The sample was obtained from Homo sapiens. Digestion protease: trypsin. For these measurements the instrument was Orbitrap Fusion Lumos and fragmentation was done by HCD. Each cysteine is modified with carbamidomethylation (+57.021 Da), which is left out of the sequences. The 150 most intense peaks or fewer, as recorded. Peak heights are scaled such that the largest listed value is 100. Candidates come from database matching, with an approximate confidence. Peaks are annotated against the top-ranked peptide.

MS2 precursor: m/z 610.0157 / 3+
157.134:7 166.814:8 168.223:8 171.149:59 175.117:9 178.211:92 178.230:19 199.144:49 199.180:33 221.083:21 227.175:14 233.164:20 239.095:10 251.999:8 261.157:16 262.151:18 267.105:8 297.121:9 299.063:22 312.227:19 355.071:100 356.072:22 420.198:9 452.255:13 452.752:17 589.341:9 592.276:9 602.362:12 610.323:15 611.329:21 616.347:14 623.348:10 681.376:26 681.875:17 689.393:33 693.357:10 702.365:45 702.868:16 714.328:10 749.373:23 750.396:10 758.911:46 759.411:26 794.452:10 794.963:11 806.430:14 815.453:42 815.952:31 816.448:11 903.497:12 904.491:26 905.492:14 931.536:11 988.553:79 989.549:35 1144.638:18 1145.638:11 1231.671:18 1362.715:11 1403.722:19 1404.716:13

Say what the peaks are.
175.117	y1
262.151	y2
602.362	y5
689.393	y6
931.536	y7
988.553	y8
1144.638	y10
1231.671	y11
616.347	y11(2+)
1403.722	y13
702.365	y13(2+)
758.911	y14(2+)
815.453	y15(2+)
199.144	b2
312.227	b3
693.357	y13-H2O(2+)
750.396	y14-NH3(2+)
171.149	a2
199.180	internal LI-CO
227.175	internal LI
702.868	y13(2+) M+1
759.411	y14(2+) M+1
815.952	y15(2+) M+1
816.448	y15(2+) M+2
989.549	y8 M+1
1145.638	y10 M+1
1404.716	y13 M+1

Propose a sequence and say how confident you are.
VVLIGDSGVGK(+114.04)SNLLSR
Confidence: very strong, 99%
Other possibilities: none

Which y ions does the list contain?
y1, y2, y5, y6, y7, y8, y10, y11, y13, y14 and y15.

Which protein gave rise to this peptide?
Ras-related protein Rab-11B (RAB11B, Q15907), residues 14 to 30 (other genes whose proteins hold it: 1).

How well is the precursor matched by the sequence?
A theoretical m/z of 610.0144 puts the error at +2.1 ppm.